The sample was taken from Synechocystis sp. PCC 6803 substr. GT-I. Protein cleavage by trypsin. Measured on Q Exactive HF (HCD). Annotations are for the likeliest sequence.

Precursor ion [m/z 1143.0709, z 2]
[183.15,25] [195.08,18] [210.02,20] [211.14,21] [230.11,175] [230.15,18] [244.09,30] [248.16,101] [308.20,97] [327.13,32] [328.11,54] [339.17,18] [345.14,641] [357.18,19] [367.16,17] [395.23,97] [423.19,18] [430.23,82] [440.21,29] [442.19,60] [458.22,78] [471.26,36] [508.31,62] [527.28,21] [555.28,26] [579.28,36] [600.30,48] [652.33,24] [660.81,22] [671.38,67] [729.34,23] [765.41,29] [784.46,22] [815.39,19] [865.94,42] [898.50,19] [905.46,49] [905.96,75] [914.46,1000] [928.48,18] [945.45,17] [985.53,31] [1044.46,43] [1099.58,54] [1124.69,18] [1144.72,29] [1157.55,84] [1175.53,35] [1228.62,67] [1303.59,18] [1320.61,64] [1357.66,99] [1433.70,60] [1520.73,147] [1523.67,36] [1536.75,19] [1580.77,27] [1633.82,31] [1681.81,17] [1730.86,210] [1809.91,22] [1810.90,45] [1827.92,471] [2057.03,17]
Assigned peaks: 183.15 -> internal-LP-28, 211.14 -> internal-LP, 230.11 -> b2, 230.15 -> y2-18, 244.09 -> internal-QD, 248.16 -> y2, 308.20 -> internal-LPP, 327.13 -> b3-18, 328.11 -> b3-17, 345.14 -> b3, 357.18 -> internal-QDL, 395.23 -> y3, 430.23 -> a4, 440.21 -> b4-18, 458.22 -> b4, 471.26 -> internal-PPIY, 508.31 -> y4, 527.28 -> a5, 555.28 -> b5, 600.30 -> internal-PPIYE, 652.33 -> b6, 671.38 -> y5, 729.34 -> internal-PPIYEE, 765.41 -> b7, 784.46 -> y6, 865.94 -> y14(2+), 898.50 -> y7, 905.46 -> y15-18(2+), 905.96 -> y15-17(2+), 914.46 -> y15(2+), 928.48 -> b8, 985.53 -> y8, 1099.58 -> y9, 1228.62 -> y10, 1357.66 -> y11, 1520.73 -> y12, 1633.82 -> y13, 1730.86 -> y14, 1809.91 -> y15-18, 1810.90 -> y15-17, 1827.92 -> y15
Leading candidate: TQDLPPIYEENSNLYLFTK (0.99)
Modified residues: none; Elemental formula: C105H157N23O34; Precursor error: +0.4 ppm; Organism: Synechocystis sp.; Observed mass: 2284.127 Da